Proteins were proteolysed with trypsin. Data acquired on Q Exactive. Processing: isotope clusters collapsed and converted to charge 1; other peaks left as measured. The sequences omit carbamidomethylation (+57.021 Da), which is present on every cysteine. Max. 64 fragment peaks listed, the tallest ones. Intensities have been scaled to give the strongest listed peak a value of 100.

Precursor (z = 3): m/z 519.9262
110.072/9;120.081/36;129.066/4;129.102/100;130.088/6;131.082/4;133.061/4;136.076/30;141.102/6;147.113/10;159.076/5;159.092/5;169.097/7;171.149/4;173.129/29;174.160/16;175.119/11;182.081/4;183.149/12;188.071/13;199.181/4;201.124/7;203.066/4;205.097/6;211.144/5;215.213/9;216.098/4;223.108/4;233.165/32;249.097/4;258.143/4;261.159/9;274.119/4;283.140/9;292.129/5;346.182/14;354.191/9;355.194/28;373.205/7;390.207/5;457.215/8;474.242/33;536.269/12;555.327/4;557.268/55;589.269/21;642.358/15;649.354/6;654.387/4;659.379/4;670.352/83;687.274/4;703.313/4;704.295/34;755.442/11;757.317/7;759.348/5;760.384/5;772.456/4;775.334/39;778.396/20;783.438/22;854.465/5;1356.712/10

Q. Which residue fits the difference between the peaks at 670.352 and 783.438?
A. The step is 113.086; leucine or isoleucine (L/I) has residue mass 113.084 and matches it.

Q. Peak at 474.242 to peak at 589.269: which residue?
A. Peak-to-peak difference 115.027; matches aspartate (D), residue mass 115.027.

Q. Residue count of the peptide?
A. Its length is 14 residues.

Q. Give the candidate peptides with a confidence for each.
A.
  N(+0.98)GRVEIIAN(+0.98)DQGNR (strong)

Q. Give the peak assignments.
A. 670.352 b6, 557.268 b5, 775.334 y7, 704.295 y6, 474.242 y4, 783.438 b7, 589.269 y5, 642.358 a6, 346.182 y3, 175.119 y1, 755.442 a7, 457.215 y4-NH3, 757.317 y7-H2O, 854.465 b8, 687.274 y6-NH3

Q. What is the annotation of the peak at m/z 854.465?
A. m/z 854.465 is b8: the first 8 residues (NGRVEIIA), charge 1+.

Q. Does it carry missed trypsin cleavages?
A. 1 found, after R3.